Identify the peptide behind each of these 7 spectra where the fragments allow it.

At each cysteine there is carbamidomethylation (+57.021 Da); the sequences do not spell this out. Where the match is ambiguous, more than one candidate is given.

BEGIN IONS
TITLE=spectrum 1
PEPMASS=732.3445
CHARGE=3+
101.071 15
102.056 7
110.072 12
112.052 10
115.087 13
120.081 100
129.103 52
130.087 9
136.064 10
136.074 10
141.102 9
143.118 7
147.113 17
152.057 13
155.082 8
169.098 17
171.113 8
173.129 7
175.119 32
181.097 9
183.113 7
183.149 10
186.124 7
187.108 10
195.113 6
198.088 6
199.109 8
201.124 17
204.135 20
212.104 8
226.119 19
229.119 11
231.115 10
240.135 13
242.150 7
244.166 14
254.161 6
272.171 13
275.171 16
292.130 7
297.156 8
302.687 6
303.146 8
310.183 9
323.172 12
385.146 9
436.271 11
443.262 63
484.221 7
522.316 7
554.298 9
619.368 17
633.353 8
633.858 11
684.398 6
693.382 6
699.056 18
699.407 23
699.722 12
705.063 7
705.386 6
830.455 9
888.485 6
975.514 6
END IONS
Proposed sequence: QFGS(ph)VSSVNSFSGFLQPAAGK
Assignment confidence: 35%
Next best: QFGSVS(ph)SVNSFSGFLQPAAGK (confidence 25%); QFGSVSS(ph)VNSFSGFLQPAAGK (confidence 20%); QFGSVSSVNS(ph)FSGFLQPAAGK (confidence 10%)
Labelled peaks for the leading candidate:
y1: 147.113
y2: 204.135
y3: 275.171
y5: 443.262
y7: 684.398
y9: 888.485
y10: 975.514
y1-H2O: 129.103
y1-NH3: 130.087
y2-H2O: 186.124
y2-NH3: 187.108
y6-NH3: 554.298
a1: 101.071
int(PAA): 240.135
int(FSG): 292.130
int(QPA): 297.156
imm F: 120.081

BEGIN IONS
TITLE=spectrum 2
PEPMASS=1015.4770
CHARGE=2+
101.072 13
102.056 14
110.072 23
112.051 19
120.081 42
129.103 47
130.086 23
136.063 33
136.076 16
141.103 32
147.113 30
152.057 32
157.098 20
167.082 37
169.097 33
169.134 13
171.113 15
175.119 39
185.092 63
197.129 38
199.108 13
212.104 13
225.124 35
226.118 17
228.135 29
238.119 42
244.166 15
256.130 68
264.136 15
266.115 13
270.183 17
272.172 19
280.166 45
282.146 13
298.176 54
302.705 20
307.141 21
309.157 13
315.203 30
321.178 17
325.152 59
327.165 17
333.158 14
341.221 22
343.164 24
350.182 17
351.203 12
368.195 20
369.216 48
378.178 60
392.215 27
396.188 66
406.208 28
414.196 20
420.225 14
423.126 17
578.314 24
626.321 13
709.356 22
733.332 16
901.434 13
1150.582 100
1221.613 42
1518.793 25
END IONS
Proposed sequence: S(ph)SVSAPSIAPSASVMSVASSK
Assignment confidence: 70%
Next best: SS(ph)VSAPSIAPSASVMSVASSK (confidence 25%)
Labelled peaks for the leading candidate:
y1: 147.113
y3: 321.178
y4: 392.215
y6: 578.314
y7: 709.356
y12: 1150.582
y13: 1221.613
y16: 1518.793
y1-H2O: 129.103
y1-NH3: 130.086
b3-H3PO4: 256.130
b4-H3PO4: 343.164
b4-H2O: 423.126
b5-H3PO4: 414.196
int(PSI-H2O): 280.166
int(PSI): 298.176
int(APSA): 327.165
int(APSI): 369.216

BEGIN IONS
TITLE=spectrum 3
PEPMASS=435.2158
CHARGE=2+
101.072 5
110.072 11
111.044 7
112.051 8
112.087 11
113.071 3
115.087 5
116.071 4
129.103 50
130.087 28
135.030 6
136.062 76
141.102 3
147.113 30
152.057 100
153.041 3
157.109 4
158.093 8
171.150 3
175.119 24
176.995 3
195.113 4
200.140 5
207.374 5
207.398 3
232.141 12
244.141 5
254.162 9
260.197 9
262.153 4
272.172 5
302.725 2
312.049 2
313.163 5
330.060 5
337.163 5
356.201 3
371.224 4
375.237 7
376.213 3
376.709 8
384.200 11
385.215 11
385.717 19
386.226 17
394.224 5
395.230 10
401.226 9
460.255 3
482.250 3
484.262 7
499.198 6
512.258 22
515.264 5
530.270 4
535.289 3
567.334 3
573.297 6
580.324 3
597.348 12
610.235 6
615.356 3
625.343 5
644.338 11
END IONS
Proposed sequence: RSS(ph)AQLK
Assignment confidence: 90%
Next best: RS(ph)SAQLK (confidence 5%)
Calculated mass: 868.4168 Da
Matched intensity: 31%
Labelled peaks for the leading candidate:
y1: 147.113
y2: 260.197
b2: 244.141
b5: 610.235
y1-H2O: 129.103
y1-NH3: 130.087
y3-NH3: 371.224
y6-H3PO4: 615.356
b3-H3PO4: 313.163
b4-H3PO4: 384.200
b5-H3PO4: 512.258
b6-H3PO4: 625.343
p-H3PO4^2+: 386.226
imm Q: 101.072
imm R-NH3: 112.087

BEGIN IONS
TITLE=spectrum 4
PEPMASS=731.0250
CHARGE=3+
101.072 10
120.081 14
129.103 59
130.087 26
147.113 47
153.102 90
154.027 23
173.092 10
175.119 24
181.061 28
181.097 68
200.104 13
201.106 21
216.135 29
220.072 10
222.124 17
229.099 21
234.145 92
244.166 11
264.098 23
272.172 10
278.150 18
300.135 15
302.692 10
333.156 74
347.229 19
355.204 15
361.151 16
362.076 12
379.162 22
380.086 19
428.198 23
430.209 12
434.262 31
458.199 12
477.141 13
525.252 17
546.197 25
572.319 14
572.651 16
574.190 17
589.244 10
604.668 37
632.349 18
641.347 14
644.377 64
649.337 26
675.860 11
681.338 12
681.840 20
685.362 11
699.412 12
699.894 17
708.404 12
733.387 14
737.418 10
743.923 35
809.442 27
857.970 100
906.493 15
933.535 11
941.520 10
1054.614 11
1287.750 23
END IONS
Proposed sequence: (pyro)-QS(ph)TPPMAQPTRPVFGVSLSK
Assignment confidence: 70%
Next best: (pyro)-QST(ph)PPMAQPTRPVFGVSLSK (confidence 25%)
Labelled peaks for the leading candidate:
y1: 147.113
y2: 234.145
y3: 347.229
y4: 434.262
y7: 737.418
y9: 933.535
y12: 1287.750
y12^2+: 644.377
y13^2+: 708.404
y14^2+: 743.923
y15^2+: 809.442
y16^2+: 857.970
y17^2+: 906.493
y17^3+: 604.668
b3: 380.086
b4: 477.141
b5: 574.190
y1-H2O: 129.103
y1-NH3: 130.087
y2-H2O: 216.135
y13-NH3^2+: 699.894
b2-H3PO4: 181.061
b3-H2O: 362.076
b4-H3PO4: 379.162
a5: 546.197
int(AQ): 200.104
int(PM-CO): 201.106
int(PM): 229.099
int(PMAQ): 428.198
int(PPMAQ): 525.252
imm Q: 101.072
imm F: 120.081

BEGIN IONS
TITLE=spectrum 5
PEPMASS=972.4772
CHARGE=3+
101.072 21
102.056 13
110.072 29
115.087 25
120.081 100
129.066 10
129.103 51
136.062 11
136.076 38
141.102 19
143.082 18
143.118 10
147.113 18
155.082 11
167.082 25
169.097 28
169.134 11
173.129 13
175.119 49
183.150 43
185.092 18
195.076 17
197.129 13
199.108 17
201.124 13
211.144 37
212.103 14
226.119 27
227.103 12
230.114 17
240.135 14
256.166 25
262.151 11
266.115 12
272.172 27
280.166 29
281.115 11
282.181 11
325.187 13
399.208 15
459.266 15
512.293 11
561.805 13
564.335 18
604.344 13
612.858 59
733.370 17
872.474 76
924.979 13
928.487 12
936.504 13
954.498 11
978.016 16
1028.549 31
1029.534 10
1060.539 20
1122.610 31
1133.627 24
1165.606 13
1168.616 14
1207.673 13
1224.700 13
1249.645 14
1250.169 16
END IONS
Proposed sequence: AALYS(ph)PITM(ox)QPSSTFPPISTITSRPR
Assignment confidence: 85%
Next best: none
Calculated mass: 2914.4300 Da
Matched intensity: 43%
Labelled peaks:
y1: 175.119
y2: 272.172
y8^2+: 459.266
y10^2+: 564.335
y11: 1224.700
y11^2+: 612.858
y16^2+: 872.474
y17^2+: 936.504
y19^2+: 1060.539
y21^2+: 1165.606
b2: 143.082
b3: 256.166
y11-NH3: 1207.673
y11-NH3^2+: 604.344
y19-CH4SO^2+: 1028.549
a2: 115.087
imm Q: 101.072
imm F: 120.081
imm Y: 136.076

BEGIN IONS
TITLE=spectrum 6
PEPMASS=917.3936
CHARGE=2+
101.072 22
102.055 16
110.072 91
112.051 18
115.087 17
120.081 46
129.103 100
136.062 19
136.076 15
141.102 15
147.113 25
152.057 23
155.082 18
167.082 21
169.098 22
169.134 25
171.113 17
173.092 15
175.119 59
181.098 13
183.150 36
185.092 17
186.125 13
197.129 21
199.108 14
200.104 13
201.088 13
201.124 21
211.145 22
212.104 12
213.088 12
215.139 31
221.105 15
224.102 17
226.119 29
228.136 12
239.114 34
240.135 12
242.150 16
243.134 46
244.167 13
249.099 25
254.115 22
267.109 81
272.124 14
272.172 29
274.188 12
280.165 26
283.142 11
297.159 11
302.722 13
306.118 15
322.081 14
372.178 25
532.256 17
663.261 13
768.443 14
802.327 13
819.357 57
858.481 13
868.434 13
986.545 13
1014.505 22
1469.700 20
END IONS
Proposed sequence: HETGS(ph)IDSFTYGVANR
Assignment confidence: 40%
Next best: HET(ph)GSIDSFTYGVANR (confidence 20%)
Labelled peaks for the leading candidate:
y1: 175.119
y9: 1014.505
b2: 267.109
y14-H3PO4: 1469.700
b2-H2O: 249.099
a2: 239.114
int(GVA): 228.136
imm E: 102.055
imm H: 110.072
imm F: 120.081
imm Y: 136.076

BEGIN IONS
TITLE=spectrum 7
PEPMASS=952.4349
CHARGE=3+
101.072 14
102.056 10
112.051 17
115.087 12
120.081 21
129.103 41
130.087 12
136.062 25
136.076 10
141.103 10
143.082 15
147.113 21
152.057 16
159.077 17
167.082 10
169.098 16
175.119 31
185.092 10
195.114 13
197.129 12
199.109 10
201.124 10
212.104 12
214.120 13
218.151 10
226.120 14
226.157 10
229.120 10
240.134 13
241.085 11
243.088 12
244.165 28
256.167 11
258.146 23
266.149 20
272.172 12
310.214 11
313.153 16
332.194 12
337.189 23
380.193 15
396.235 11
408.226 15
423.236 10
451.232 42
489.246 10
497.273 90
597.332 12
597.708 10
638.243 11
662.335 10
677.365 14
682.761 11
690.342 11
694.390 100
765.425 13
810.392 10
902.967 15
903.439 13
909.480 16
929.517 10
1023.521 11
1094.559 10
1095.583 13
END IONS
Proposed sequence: ATS(ph)AVS(ph)GTSGNTVAAAIAAANGSAPPANAPK
Assignment confidence: 15%
Next best: ATS(ph)AVSGTS(ph)GNTVAAAIAAANGSAPPANAPK (confidence 10%); ATSAVS(ph)GTS(ph)GNTVAAAIAAANGSAPPANAPK (confidence 10%); AT(ph)SAVS(ph)GTSGNTVAAAIAAANGSAPPANAPK (confidence 10%)
Labelled peaks for the leading candidate:
y1: 147.113
y2: 244.165
y6: 597.332
y7: 694.390
y8: 765.425
y10: 909.480
y11: 1023.521
y12: 1094.559
y1-H2O: 129.103
y1-NH3: 130.087
y2-H2O: 226.157
y7-NH3: 677.365
b4-H3PO4: 313.153
int(AAA): 214.120
int(AAI): 256.167
int(APP): 266.149
int(APPA): 337.189
int(PPAN): 380.193
int(PPANA): 451.232

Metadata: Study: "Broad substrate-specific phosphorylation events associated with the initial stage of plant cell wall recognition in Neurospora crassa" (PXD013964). Sampled organism(s): Neurospora crassa. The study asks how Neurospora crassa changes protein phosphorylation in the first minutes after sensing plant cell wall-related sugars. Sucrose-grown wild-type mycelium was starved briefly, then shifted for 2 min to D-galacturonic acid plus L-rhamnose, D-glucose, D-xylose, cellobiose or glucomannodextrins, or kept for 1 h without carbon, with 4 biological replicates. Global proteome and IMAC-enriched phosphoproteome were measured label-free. Proteolytic enzyme: trypsin. MS used: Q Exactive.